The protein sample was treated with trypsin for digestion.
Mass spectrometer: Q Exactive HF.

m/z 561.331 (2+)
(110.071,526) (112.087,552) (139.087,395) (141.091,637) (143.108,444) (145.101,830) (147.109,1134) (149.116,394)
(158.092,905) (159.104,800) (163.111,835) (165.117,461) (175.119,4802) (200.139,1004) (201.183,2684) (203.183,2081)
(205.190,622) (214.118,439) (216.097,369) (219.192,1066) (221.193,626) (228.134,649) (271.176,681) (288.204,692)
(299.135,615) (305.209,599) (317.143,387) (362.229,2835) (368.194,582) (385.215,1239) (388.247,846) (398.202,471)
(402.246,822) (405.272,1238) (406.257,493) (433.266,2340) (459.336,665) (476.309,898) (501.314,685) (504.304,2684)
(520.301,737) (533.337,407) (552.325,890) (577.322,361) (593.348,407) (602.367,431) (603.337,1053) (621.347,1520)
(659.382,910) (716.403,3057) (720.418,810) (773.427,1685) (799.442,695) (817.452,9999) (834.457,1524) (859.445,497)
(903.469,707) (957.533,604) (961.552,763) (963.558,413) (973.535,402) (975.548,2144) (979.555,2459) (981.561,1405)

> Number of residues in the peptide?
Length: 8 residues.

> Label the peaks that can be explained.
  112.087 imm R-NH3
  158.092 y1-NH3
  175.119 y1
  200.139 NI-CO internal
  214.118 VN internal
  216.097 GGT internal
  228.134 NI internal
  271.176 y2-NH3
  288.204 y2
  385.215 y3-NH3
  402.246 y3
  406.257 b1
  501.314 y4
  520.301 b3
  552.325 p-H2O^2
  602.367 y5
  603.337 b4-H2O
  621.347 b4
  659.382 y6
  716.403 y7
  720.418 b5
  834.457 b6

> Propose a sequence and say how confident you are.
(itraq8)-TGGTVNIR
How sure: 99%